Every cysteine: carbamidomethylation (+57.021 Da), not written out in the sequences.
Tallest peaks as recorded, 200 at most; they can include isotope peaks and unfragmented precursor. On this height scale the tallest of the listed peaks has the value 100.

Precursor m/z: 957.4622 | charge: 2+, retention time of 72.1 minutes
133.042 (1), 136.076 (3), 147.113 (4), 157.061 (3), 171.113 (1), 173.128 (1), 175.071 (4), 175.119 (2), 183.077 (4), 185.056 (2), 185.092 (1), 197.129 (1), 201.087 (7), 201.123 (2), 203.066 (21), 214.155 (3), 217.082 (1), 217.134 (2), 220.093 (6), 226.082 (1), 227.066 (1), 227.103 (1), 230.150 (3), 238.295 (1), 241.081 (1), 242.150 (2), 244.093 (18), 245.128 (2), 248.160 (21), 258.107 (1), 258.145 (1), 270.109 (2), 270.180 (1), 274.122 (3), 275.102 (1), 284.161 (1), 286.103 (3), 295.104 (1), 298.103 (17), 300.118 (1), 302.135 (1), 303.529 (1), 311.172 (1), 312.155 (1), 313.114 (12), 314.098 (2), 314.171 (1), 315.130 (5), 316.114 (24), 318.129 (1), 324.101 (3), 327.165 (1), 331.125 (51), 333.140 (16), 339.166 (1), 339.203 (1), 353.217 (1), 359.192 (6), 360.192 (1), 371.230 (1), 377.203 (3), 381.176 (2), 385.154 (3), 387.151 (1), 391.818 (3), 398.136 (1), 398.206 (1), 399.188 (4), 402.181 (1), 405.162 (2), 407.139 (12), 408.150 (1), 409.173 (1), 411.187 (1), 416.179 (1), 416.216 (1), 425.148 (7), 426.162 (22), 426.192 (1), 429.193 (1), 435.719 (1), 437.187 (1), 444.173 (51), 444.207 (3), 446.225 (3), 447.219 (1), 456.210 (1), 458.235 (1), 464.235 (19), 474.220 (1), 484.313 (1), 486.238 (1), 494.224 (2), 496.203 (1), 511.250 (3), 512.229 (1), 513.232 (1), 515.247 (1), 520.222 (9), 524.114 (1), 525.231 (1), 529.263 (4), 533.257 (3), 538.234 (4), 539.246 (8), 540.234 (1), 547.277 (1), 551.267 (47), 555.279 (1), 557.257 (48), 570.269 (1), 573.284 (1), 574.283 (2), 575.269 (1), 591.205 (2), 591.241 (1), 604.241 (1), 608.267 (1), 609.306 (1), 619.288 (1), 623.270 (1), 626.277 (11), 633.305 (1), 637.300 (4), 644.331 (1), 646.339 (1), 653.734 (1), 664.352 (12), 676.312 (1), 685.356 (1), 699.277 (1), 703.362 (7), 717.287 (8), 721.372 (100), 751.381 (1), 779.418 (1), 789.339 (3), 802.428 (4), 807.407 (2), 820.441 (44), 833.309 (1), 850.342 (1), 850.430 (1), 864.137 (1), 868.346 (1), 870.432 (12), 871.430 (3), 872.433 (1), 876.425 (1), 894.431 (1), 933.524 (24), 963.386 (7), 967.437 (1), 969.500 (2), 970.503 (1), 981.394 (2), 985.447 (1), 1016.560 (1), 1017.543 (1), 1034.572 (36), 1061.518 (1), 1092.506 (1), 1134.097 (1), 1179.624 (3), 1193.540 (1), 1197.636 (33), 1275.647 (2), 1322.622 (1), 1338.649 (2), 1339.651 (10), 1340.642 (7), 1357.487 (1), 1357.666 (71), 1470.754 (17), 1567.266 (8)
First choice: [Acetyl]-ASDQICYTLVGLSSETK
Estimated confidence: 0.99
Modifications: acetylation on the N-terminus
Intensity explained: 82%
Bond coverage: 15 of 16
Species: Schistosoma mansoni
Explained peaks: y1 +K = 147.113, y2 +T = 248.160, y3 +E = 377.203, y4 +S = 464.235, y5 +S = 551.267, y6 +L = 664.352, y7 +G = 721.372, y8 +V = 820.441, y9 +L = 933.524, y10 +T = 1034.572, y11 +Y = 1197.636, y12 +C = 1357.666, y13 +I = 1470.754, b2 +[Acetyl]-AS = 201.087, b3 +D = 316.114, b4 +Q = 444.173, b5 +I = 557.257, b6 +C = 717.287, b8 +YT = 981.394, b10 +LV = 1193.540, y2-H2O = 230.150, y3-H2O = 359.192, y4-H2O = 446.225, y5-H2O = 533.257, y6-H2O = 646.339, y7-H2O = 703.362, y8-H2O = 802.428, y10-H2O = 1016.560, y10-NH3 = 1017.543, y11-H2O = 1179.624, y12-H2O = 1339.651, b2-H2O = 183.077, b3-H2O = 298.103, b4-H2O = 426.162, b5-H2O = 539.246, b5-NH3 = 540.234, b6-H2O = 699.277, b8-H2O = 963.386, a4 = 416.179, a5 = 529.263, internal-SS-H2O = 157.061, internal-GL = 171.113, internal-LS-CO = 173.128, internal-SS = 175.071, internal-SD-H2O = 185.056, internal-LS = 201.123, internal-SD = 203.066, internal-QI-CO = 214.155, internal-SE = 217.082, internal-QI = 242.150, internal-DQ = 244.093, internal-GLS = 258.145, internal-LVG = 270.180, internal-IC = 274.122, internal-SET-H2O = 300.118, internal-SDQ-H2O = 313.114, internal-SET = 318.129, internal-CY = 324.101, internal-SDQ = 331.125, internal-TLVG = 371.230, internal-QIC = 402.181, internal-SSET = 405.162, internal-CYT-H2O = 407.139, internal-CYT = 425.148, internal-ICY = 437.187, internal-SDQI = 444.207, internal-ICYT = 538.234, imm(C(cam)) = 133.042, imm(Y) = 136.076, y3-H2O 13C = 360.192

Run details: The sample was obtained from Schistosoma mansoni. Protease: trypsin.